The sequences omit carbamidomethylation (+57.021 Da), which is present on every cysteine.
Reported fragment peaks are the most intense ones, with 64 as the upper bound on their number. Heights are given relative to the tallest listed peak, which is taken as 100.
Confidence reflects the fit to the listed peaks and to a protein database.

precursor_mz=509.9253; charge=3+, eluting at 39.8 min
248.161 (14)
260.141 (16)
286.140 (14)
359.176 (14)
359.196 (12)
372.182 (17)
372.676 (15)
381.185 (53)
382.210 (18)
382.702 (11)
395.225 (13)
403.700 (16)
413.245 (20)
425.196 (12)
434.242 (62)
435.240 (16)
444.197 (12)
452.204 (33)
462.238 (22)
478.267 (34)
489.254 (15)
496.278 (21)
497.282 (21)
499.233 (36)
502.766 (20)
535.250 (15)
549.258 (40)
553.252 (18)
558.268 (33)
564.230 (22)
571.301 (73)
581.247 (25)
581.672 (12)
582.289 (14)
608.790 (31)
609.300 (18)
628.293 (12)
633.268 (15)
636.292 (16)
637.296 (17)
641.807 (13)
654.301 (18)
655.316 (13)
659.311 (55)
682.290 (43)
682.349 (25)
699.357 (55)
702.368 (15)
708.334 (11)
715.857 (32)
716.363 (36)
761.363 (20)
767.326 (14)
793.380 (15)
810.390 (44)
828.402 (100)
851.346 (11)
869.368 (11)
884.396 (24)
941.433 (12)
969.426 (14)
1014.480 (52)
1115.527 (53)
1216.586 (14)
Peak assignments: y2 248.161 | y3 434.242 | y4 571.301 | y5 699.357 | y6 828.402 | y7 1014.480 | y8 1115.527 | y8++ 558.268 | y9 1216.586 | y9++ 608.790 | y10++ 659.311 | y11++ 715.857 | b4 413.245 | y6-H2O 810.390 | y7-NH3++ 499.233 | y8-H2O++ 549.258 | b4-H2O 395.225 | b5-H2O 496.278 | b6-H2O 682.349 | int. HWT 425.196 | int. QHW 452.204 | int. QHWT 553.252 | int. WEQH 581.247 | y11++ isotope 716.363
Proposed peptides:
* PITTTWEQHWTK [almost certain, 99%]
Modified residues: none | Molecular formula: C71H102N18O20 | Calculated monoisotopic mass: 1526.7518 Da | Intensity explained: 56% | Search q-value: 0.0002 | Order not shown by the fragments: T11-K12

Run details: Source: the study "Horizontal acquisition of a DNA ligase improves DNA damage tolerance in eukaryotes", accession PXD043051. Taxon: Adineta vaga. Sample details: material: whole animal soluble protein extract. Proteins were digested with trypsin. Instrument for these spectra: timsTOF Pro.